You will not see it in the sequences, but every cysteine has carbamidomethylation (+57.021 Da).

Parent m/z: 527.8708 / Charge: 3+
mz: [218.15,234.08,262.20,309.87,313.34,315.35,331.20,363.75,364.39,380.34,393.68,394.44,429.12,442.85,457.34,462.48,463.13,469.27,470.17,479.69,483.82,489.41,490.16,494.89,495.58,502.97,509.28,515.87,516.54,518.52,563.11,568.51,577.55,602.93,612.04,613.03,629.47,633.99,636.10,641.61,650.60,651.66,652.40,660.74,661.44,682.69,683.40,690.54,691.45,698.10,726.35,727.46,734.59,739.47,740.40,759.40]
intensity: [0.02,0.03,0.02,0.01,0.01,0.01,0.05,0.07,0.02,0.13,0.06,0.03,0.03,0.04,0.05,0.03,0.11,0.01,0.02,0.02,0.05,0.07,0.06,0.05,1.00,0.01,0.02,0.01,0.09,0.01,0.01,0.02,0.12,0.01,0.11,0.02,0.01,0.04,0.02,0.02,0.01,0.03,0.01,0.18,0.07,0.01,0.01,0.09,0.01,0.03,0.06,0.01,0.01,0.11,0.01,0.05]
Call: NFS(+79.97)PGDVS(+79.97)DREAK - firm
Formula: C59H94N18O29P2 | Theoretical neutral mass: 1580.5909 Da | Error: -0.2 ppm | Explained intensity: 51% | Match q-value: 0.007 | Precursor neutral mass: 1580.591 Da | Order not shown by the fragments: N1-F2, P4-D6, V7-K13
Ion assignments: 442.85 is y7^2, 577.55 is y10^2, 660.74 is y11^2, 429.12 is b3, 698.10 is b6, 479.69 is y9-H3PO4^2, 612.04 is y11-H3PO4^2, 331.20 is b3-H3PO4, 633.99 is b11-H3PO4^2, 234.08 is a2, 495.58 is precursor-H3PO4^3

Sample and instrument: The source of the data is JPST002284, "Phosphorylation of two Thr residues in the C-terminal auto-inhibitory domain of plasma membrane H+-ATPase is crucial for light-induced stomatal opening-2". The sample comes from Arabidopsis thaliana. Sample details: material: guard cell protoplasts; extract: phosphopeptide enrichment (HAMMOC titania). Enzyme: trypsin. MS/MS acquired on LTQ Orbitrap. Fragments were measured at unit resolution, so match them within 0.5 m/z.